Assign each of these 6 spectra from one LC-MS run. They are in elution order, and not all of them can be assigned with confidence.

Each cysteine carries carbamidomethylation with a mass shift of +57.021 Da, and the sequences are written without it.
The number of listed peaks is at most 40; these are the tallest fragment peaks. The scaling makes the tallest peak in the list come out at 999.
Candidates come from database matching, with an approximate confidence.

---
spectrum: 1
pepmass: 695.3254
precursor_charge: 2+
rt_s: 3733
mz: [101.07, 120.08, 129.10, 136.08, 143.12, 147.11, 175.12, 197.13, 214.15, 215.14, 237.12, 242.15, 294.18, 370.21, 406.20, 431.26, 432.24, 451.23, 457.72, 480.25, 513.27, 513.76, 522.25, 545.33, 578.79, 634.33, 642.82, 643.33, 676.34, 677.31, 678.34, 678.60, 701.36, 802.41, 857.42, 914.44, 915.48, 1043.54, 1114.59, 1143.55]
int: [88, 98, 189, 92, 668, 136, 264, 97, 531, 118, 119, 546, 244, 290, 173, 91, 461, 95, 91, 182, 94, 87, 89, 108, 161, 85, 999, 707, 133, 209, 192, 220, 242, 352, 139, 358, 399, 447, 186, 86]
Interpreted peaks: none
What it could be: not identified

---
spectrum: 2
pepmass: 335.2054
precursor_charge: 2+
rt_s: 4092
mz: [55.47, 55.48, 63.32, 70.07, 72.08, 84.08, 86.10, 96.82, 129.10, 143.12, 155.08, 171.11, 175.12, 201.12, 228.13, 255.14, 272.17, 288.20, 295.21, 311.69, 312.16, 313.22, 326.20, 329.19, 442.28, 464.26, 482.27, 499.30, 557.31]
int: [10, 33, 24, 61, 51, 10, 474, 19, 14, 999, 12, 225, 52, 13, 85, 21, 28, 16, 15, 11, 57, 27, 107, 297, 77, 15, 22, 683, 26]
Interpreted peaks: none
What it could be: no confident match

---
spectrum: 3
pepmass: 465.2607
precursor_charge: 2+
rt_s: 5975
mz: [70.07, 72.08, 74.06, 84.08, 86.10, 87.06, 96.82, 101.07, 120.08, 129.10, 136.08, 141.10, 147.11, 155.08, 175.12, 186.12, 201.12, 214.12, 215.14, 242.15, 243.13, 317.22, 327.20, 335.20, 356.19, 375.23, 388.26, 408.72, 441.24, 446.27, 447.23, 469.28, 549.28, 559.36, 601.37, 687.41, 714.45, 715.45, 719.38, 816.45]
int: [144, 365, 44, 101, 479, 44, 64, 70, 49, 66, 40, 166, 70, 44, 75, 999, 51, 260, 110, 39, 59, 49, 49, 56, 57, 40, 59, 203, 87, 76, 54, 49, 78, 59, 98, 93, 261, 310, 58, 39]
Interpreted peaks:
70.07,immonium P
86.10,immonium L/I
136.08,immonium Y
175.12,y1
408.72,y8^2
549.28,y5
719.38,y7
What it could be:
1. LPGIYGPGR 60%
Probable co-eluting peptide: LEQLASLR/2 at m/z 465.28, with b2 243.13, y3 375.23, y4 446.27, y5 559.36, y6 687.41, y7 816.45

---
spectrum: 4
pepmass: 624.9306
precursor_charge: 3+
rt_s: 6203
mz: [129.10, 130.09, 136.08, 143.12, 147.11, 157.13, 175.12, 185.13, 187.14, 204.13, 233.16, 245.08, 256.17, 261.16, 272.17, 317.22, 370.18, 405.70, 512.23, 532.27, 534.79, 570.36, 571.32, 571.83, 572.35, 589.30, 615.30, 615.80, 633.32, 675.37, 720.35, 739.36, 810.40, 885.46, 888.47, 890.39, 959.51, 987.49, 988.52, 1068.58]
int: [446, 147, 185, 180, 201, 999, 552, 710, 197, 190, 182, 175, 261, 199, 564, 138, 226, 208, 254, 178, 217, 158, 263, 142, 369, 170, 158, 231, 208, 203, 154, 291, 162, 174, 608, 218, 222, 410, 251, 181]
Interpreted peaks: none
What it could be: unidentified

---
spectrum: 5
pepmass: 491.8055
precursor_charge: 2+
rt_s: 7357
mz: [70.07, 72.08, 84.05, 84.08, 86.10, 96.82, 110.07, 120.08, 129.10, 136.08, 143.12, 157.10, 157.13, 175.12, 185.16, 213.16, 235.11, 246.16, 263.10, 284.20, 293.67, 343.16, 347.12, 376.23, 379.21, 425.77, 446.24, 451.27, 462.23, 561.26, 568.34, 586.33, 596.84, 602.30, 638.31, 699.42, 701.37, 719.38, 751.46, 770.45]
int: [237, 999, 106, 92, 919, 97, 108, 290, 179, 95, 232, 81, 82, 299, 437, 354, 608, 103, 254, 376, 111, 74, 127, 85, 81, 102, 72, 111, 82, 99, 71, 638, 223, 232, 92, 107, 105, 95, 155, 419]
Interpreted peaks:
70.07,immonium P
72.08,immonium V
84.05,immonium Q-NH3
86.10,immonium L/I
175.12,y1
185.16,a2
213.16,b2
284.20,b3
293.67,y5^2
586.33,y5
699.42,y6
770.45,y7
What it could be:
1. VLALPQVSR 70%

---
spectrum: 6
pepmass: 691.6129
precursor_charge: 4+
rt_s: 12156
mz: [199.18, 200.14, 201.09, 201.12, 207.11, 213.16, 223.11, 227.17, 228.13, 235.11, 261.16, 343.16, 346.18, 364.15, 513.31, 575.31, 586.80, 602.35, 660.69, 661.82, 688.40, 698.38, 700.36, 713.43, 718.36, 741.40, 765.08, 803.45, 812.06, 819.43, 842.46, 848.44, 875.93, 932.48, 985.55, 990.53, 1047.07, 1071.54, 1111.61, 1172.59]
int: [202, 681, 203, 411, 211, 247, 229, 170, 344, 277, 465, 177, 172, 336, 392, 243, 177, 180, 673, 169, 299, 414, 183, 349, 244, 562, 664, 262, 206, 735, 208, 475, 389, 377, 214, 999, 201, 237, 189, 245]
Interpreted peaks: none
What it could be: not identified

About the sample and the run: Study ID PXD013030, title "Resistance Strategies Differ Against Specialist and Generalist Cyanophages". The peptides result from digestion with trypsin. Fragmentation by HCD; spectra measured on Q Exactive.